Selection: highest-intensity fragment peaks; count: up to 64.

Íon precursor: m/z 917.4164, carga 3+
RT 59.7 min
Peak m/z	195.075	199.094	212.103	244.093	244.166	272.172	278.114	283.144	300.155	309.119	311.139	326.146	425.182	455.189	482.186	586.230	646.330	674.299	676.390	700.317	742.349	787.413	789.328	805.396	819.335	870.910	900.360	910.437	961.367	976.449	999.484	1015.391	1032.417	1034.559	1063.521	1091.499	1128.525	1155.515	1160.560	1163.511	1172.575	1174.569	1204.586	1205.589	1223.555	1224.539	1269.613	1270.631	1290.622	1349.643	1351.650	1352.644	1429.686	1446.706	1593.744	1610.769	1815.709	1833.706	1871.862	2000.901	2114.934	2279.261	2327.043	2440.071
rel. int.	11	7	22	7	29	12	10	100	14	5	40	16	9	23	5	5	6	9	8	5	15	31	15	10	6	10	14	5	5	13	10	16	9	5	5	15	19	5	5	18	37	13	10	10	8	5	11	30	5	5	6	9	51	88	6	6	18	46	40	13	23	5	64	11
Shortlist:
#1 FYNPNNEMMYPGEENLMFTRPR (fairly high)
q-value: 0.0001
Annotation: 212.103 -> internal NP | 244.093 -> internal NE | 272.172 -> y2 | 278.114 -> internal YN | 283.144 -> a2 | 311.139 -> b2 | 326.146 -> internal NPN | 425.182 -> b3 | 455.189 -> internal PNNE | 586.230 -> internal PNNEM | 676.390 -> y5 | 805.396 -> y13++ | 870.910 -> y14++ | 1034.559 -> y8 | 1163.511 -> y19++ | 1349.643 -> y11 | 1429.686 -> y12-NH3 | 1446.706 -> y12 | 1871.862 -> y15 | 2000.901 -> y16 | 2114.934 -> y17 | 2440.071 -> y20

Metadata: Source organism: Schistosoma mansoni. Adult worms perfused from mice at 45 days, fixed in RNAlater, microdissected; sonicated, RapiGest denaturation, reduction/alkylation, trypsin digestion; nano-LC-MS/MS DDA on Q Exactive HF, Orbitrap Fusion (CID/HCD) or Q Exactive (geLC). Sample conditions: material: esophageal fragment; time: adult, 45 days after mouse infection. enzyme=trypsin.